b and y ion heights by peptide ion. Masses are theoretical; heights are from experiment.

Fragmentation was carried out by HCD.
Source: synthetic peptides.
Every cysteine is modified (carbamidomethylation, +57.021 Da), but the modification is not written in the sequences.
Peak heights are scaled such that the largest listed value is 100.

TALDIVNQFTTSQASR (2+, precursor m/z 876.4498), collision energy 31
173.092,34 = b2
175.119,10 = y1
262.151,10 = y2
286.176,12 = b3
333.188,15 = y3
401.203,70 = b4
461.247,10 = y4
514.287,26 = b5
548.279,18 = y5
613.356,10 = b6
649.326,25 = y6
727.398,5 = b7
750.374,42 = y7
855.457,6 = b8
897.442,55 = y8
1025.501,31 = y9
1139.544,100 = y10
1238.612,78 = y11
1351.696,17 = y12
1466.723,18 = y13

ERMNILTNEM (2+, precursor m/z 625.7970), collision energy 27
150.058,23 = y1
279.101,14 = y2
286.151,3 = b2
322.663,5 = b5²⁺
379.205,5 = b6²⁺
393.144,13 = y3
429.729,5 = b7²⁺
486.750,5 = b8²⁺
494.192,14 = y4
531.234,14 = b4
551.271,30 = b9²⁺
561.276,4 = y9²⁺
607.276,9 = y5
644.318,63 = b5
757.403,100 = b6
858.450,60 = b7
972.493,58 = b8
1101.536,33 = b9

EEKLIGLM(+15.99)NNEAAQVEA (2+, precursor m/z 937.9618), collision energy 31
219.098,27 = y2
259.092,11 = b2
318.166,48 = y3
387.187,26 = b3
446.225,22 = y4
500.271,79 = b4
517.262,9 = y5
579.795,8 = b10²⁺
588.299,4 = y6
613.356,100 = b5
644.316,17 = b11²⁺
670.377,16 = b6
679.835,24 = b12²⁺
715.353,30 = b13²⁺
779.383,41 = b14²⁺
783.461,29 = b7
828.917,31 = b15²⁺
930.496,16 = b8
945.427,28 = y9
1158.582,15 = b10
1262.568,8 = y12
1287.625,21 = b11
1358.662,24 = b12
1429.699,36 = b13
1557.758,16 = b14